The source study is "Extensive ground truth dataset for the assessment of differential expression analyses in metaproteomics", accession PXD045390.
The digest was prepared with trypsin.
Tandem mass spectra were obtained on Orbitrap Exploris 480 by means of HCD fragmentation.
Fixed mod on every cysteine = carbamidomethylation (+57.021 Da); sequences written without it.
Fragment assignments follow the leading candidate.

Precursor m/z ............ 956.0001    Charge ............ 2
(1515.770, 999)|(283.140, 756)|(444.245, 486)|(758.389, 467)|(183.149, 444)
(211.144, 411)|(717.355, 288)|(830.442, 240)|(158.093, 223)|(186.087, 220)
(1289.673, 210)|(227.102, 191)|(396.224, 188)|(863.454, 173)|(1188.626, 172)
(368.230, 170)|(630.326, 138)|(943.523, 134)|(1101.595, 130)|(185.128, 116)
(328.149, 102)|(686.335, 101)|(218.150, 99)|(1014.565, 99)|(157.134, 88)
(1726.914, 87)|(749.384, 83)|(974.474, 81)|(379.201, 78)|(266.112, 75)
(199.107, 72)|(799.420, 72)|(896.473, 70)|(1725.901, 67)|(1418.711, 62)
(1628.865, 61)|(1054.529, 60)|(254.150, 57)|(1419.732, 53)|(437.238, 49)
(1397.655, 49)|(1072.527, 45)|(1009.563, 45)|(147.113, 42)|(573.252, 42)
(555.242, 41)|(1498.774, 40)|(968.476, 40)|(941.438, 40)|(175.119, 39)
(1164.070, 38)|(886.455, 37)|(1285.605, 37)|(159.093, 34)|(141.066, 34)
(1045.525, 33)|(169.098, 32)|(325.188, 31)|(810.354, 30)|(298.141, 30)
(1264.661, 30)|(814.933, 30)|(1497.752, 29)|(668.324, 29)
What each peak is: [(147.11, "y1"), (218.15, "y2"), (444.25, "y4"), (630.33, "y5"), (717.36, "y6"), (830.44, "y7"), (943.52, "y8"), (1014.57, "y9"), (1101.60, "y10"), (1188.63, "y11"), (1289.67, "y12"), (1418.71, "y13"), (1515.77, "y14"), (758.39, "y14(2+)"), (1628.87, "y15"), (814.93, "y15(2+)"), (1725.90, "y16"), (863.45, "y16(2+)"), (186.09, "b2"), (283.14, "b3"), (396.22, "b4"), (968.48, "b10"), (1497.75, "y14-H2O"), (749.38, "y14-H2O(2+)"), (266.11, "b3-NH3"), (379.20, "b4-NH3"), (158.09, "a2"), (368.23, "a4"), (157.13, "internal-AI-CO"), (169.10, "internal-AP"), (183.15, "internal-PL-CO"), (185.13, "internal-AI"), (199.11, "internal-PE-CO"), (211.14, "internal-PL"), (227.10, "internal-PE"), (298.14, "internal-PEA"), (328.15, "internal-PET"), (437.24, "internal-PLPE"), (573.25, "internal-PETSSA"), (159.09, "Imm-W"), (1726.91, "y16 13C")]
Rank 1: NAPLPETSSAIISWPEAK 99%
Modifications: none
Elemental formula: C86H135N21O28
Precursor error: +3.7 ppm
Cleavages seen: 15 of 17
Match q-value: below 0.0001
Measured neutral mass: 1909.986 Da